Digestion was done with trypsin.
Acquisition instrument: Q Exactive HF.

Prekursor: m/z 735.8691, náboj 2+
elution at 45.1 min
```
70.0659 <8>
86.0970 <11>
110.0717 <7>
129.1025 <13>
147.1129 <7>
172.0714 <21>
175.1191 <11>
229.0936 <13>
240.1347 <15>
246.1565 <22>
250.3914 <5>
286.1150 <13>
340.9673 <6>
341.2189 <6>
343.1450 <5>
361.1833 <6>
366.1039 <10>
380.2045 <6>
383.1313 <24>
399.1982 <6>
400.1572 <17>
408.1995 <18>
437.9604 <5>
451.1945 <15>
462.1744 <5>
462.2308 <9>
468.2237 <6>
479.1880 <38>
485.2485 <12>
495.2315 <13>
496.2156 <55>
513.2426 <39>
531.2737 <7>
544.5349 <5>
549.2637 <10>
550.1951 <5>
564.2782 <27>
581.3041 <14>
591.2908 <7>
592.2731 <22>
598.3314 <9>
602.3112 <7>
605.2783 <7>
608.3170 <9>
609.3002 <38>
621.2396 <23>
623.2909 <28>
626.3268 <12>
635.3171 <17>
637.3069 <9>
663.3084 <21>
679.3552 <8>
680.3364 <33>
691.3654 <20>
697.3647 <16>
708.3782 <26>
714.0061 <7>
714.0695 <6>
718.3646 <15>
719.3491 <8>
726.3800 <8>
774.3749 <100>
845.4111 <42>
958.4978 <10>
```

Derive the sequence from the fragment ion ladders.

The precursor ion at m/z 735.8691 carries charge 2+, so its neutral mass is 1469.724 Da.

y ladder, read from the C-terminal end, beginning with water plus a proton (19.018):
y1 175.1191: +156.1013 = R
y2 246.1565: +71.0374 = A
y3 361.1833: +115.0268 = D
y4 462.2308: +101.0475 = T
y5 549.2637: +87.0329 = S
y7 774.3749: +225.1112 = a gap, perhaps P + Q
y8 845.4111: +71.0362 = A
y9 958.4978: +113.0867 = L/I
MH+ exceeds the last y ion by 512.23, corresponding to an unread stretch

b ladder as read from the N-terminus, with a proton (1.007) as the base:
b2 172.0714: +171.0641 = a gap, perhaps G + N
b3 229.0936: +57.0222 = G
b4 286.1150: +57.0214 = G
b5 400.1572: +114.0422 = N
b6 513.2426: +113.0854 = L/I
b7 626.3268: +113.0842 = L/I
b8 697.3647: +71.0379 = A

These steps get as far as <171.0641>GGNLLA<225.1112>STDAR, leaving the gaps open. Each L may be isoleucine.

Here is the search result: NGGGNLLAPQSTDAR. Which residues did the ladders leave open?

The gap of 171.0641 is NG, calculated 171.064.
The gap of 225.1112 is PQ, calculated 225.111.
The peptide's calculated mass is 1469.722 Da.

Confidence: 99%
Interpreted peaks: {"774.37": "y7", "496.22": "b6-NH3", "845.41": "y8", "513.24": "b6", "609.30": "b7-NH3", "680.34": "b8-NH3", "383.13": "b5-NH3", "246.16": "y2", "172.07": "b2", "400.16": "b5", "697.36": "b8", "495.23": "b6-H2O", "286.12": "b4", "229.09": "b3", "626.33": "b7", "485.25": "a6", "86.10": "imm(L/I)", "175.12": "y1", "958.50": "y9", "549.26": "y5", "598.33": "a7", "462.23": "y4", "608.32": "b7-H2O", "70.07": "imm(P)", "679.36": "b8-H2O", "341.22": "int. NLL", "361.18": "y3"}